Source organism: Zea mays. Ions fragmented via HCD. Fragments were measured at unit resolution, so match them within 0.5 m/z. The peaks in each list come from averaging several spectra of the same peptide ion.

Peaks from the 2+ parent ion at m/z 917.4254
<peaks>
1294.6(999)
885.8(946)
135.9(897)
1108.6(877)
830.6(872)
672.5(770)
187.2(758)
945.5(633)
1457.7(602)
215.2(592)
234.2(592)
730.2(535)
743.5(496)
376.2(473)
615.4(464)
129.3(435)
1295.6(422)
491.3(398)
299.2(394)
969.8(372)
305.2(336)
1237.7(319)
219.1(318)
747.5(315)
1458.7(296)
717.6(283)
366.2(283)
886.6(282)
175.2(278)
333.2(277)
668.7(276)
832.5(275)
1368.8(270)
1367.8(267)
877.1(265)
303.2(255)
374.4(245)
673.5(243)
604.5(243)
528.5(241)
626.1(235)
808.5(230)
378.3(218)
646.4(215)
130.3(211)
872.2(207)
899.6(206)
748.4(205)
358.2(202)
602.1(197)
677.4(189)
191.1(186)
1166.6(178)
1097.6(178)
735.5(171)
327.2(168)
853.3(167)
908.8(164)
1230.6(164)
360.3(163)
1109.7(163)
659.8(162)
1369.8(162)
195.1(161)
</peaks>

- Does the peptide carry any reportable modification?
  Yes. The peptide carries the following: oxidation on M1.

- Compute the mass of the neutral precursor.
  A neutral mass of 1832.836 Da follows from (m/z − 1.00728) × 2.

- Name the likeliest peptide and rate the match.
  M[Oxidation]AFDQQQHDLIDAASK [near certain, 99%]

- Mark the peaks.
  a2 (191.1) | b2 (219.1) | y2 (234.2) | y3 (305.2) | y4-H2O (358.2) | b3 (366.2) | y4 (376.2) | y5 (491.3) | y6 or y11-H2O^2 (604.5) | b11^2 (672.5) | y12^2 (677.4) | y7 (717.6) | y14^2 (808.5) | y8 (832.5) | precursor-H2O^2 (908.8) | y10 (1097.6) | b10 (1230.6) | b12 (1458.7)

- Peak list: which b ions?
  b2, b3, b10, b11 and b12.

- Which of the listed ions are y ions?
  y2, y3, y4, y5, y7, y8, y10, y12 and y14.

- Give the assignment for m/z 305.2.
  m/z 305.2 is y3: the last 3 residues (ASK), charge 1+.